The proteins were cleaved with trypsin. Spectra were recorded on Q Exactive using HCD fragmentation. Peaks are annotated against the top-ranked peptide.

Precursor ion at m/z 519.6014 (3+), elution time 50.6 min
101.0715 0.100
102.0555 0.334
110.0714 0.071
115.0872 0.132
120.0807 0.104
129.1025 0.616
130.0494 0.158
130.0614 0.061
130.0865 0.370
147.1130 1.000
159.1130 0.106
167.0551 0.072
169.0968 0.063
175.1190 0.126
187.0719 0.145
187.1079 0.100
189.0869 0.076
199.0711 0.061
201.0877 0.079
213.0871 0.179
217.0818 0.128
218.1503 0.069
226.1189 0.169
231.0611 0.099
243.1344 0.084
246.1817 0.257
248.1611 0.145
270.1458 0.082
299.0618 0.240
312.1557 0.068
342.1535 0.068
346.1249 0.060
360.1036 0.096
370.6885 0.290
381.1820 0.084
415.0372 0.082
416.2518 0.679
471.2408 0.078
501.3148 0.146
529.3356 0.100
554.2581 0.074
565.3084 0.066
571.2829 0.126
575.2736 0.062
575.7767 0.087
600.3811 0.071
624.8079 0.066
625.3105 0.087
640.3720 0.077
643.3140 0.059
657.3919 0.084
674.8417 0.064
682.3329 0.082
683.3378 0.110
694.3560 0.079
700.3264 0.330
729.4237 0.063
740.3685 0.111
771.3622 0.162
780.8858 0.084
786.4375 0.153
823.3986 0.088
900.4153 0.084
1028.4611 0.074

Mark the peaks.
101.0715 [Q immonium] | 102.0555 [E immonium] | 129.1025 [y1-H2O] | 130.0865 [y1-NH3] | 147.1130 [y1] | 169.0968 [b2-NH3] | 248.1611 [y2] | 270.1458 [int(PAT)] | 342.1535 [b7-NH3^2] | 416.2518 [y4] | 529.3356 [y5] | 554.2581 [b6-NH3] | 571.2829 [b6] | 640.3720 [y6-NH3] | 657.3919 [y6] | 700.3264 [b7] | 771.3622 [b8] | 786.4375 [y7] | 900.4153 [b9] | 1028.4611 [b10]

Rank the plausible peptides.
KGDVGNEAEQIPATK
Probability correct: 0.99

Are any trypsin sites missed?
1: after K1.